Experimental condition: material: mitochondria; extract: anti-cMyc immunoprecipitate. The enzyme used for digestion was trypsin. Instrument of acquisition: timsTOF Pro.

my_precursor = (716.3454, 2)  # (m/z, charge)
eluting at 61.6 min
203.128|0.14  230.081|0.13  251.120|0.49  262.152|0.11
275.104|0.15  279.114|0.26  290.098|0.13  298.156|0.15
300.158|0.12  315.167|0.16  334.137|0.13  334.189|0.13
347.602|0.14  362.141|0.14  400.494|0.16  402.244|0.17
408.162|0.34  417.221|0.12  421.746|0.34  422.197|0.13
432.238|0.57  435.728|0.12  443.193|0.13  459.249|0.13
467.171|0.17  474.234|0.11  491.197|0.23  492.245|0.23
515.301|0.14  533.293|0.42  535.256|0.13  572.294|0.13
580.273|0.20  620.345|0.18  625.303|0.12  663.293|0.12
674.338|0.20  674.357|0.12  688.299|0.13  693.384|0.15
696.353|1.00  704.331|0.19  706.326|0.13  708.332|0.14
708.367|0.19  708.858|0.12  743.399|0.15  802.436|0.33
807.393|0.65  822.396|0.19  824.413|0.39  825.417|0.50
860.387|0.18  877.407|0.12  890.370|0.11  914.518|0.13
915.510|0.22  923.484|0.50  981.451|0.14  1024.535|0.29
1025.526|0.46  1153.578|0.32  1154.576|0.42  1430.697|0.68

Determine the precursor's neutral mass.
1430.676 Da = 2 × (m/z − 1.00728).

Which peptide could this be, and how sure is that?
FMETVQYTVEGK
Match probability: 99%
Other possibilities: nothing close

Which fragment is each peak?
ion	m/z
y4	432.238
y5	533.293
y6	696.353
y7	824.413
y8	923.484
y9	1024.535
y10	1153.578
b2	279.114
b3	408.162
y3-H2O	315.167
y7-NH3	807.393
b4-H2O	491.197
a2	251.120
internal-MET	362.141
internal-TVQY	492.245
y10 iso1	1154.576